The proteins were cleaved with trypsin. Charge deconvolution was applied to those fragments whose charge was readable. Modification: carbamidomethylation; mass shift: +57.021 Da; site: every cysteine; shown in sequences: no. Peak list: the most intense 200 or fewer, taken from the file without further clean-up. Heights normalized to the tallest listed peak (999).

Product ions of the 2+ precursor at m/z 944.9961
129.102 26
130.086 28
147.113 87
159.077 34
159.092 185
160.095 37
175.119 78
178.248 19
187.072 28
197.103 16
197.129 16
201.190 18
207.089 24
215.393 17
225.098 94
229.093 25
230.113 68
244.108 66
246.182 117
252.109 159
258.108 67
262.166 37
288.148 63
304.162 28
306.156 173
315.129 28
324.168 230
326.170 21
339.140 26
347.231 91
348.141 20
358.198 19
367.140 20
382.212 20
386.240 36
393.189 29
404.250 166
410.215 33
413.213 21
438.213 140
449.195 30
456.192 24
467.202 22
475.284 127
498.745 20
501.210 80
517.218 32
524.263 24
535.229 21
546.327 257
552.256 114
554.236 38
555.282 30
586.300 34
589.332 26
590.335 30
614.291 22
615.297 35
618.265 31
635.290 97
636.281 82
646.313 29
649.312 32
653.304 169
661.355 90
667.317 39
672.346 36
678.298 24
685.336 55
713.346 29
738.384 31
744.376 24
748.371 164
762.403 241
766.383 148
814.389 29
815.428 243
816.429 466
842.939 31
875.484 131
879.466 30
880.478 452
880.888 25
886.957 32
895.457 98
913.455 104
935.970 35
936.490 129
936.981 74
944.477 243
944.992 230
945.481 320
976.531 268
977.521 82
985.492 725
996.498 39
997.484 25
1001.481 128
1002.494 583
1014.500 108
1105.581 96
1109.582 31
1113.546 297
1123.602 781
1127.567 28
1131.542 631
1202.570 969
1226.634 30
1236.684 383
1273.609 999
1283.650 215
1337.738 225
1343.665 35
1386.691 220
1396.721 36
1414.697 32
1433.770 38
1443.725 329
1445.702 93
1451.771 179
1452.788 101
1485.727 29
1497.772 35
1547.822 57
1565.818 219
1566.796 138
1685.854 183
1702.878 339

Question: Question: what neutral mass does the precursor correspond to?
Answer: Computed: 1887.978 Da. Method: (m/z − 1.00728) × 2.

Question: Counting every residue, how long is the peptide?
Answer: 18 amino acid residues.

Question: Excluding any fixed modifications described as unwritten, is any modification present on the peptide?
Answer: None.

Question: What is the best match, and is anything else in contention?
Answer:
#1 VSHNNTIFTLTDAAGTVK, probability 99%

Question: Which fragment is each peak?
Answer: 129.102 y1-H2O, 130.086 y1-NH3, 147.113 y1, 159.077 internal-GT, 187.072 internal-DA, 197.103 internal-SH-CO, 207.089 internal-SH-H2O, 225.098 internal-SH, 229.093 internal-NN, 230.113 internal-AGT, 246.182 y2, 252.109 internal-HN, 258.108 internal-DAA, 306.156 b3-H2O, 315.129 internal-DAAG, 324.168 b3, 339.140 internal-SHN, 347.231 y3, 386.240 y4-H2O, 404.250 y4, 410.215 a4, 438.213 b4, 467.202 internal-HNNT, 475.284 y5, 498.745 b9-H2O²⁺, 535.229 b5-NH3, 546.327 y6, 552.256 b5, 555.282 b10-H2O²⁺, 635.290 b6-H2O, 636.281 b6-NH3, 653.304 b6, 661.355 y7, 672.346 b12²⁺, 744.376 y8-H2O, 748.371 b7-H2O, 762.403 y8, 766.383 b7, 842.939 y16-H2O²⁺, 875.484 y9, 886.957 y17-NH3²⁺, 895.457 y17²⁺, 913.455 b8, 935.970 precursor-H2O²⁺, 936.490 precursor-NH3²⁺, 944.992 precursor²⁺, 976.531 y10, 996.498 b9-H2O, 997.484 b9-NH3, 1014.500 b9, 1105.581 y11-H2O, 1109.582 b10-H2O, 1123.602 y11, 1127.567 b10, 1236.684 y12, 1337.738 y13, 1343.665 b12, 1414.697 b13, 1433.770 y14-H2O, 1451.771 y14, 1485.727 b14, 1547.822 y15-H2O, 1565.818 y15, 1685.854 y16-NH3, 1702.878 y16